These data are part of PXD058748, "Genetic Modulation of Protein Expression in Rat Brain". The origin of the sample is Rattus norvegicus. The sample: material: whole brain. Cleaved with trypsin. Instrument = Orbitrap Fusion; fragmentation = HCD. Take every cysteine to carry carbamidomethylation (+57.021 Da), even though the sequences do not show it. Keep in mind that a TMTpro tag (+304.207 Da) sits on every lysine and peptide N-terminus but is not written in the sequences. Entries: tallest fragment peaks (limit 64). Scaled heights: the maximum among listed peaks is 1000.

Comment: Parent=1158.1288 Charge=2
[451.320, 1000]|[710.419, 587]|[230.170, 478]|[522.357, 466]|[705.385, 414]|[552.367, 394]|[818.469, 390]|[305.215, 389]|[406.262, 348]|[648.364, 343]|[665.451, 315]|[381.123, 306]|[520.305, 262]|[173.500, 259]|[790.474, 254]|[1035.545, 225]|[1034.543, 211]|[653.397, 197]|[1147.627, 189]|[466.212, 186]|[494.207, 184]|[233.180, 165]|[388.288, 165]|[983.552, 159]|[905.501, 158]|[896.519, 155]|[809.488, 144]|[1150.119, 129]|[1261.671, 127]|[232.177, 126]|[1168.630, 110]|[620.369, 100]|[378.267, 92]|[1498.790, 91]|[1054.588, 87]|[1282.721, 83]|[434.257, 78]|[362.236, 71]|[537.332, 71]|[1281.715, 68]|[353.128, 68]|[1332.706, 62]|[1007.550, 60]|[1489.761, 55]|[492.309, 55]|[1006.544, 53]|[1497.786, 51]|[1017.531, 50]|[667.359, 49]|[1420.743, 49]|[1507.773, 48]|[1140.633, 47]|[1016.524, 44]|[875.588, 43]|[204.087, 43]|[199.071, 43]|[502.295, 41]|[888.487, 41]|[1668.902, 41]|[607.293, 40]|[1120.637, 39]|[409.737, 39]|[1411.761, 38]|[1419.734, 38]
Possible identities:
1. TNQGISELNASSVGMAK	almost certain
Elemental formula: C85[13C]14H169N23[15N]4O33S; Calculated monoisotopic mass: 2314.2448 Da; Protein match: Phosphorylase b kinase regulatory subunit (Phka1, A0A096MJF7); Protein positions: 190-206; Taxon: Rattus norvegicus; Order not fixed by the main ion series: none
Peak assignments:
305.215  tag ion
378.267  a1
406.262  b1
451.320  y1
492.309  a2
502.295  b2-H2O
520.305  b2
522.357  y2
620.369  a3
648.364  b3
653.397  y3
705.385  b4
710.419  y4
790.474  a5
809.488  y5
818.469  b5
896.519  y6
905.501  b6
983.552  y7
1006.544  a7
1007.550  a7 M+1
1016.524  b7-H2O
1017.531  b7-H2O M+1
1034.543  b7
1035.545  b7 M+1
1054.588  y8
1147.627  b8
1168.630  y9
1261.671  b9
1281.715  y10
1282.721  y10 M+1
1332.706  b10
1419.734  b11
1420.743  b11 M+1
1497.786  y12
1498.790  y12 M+1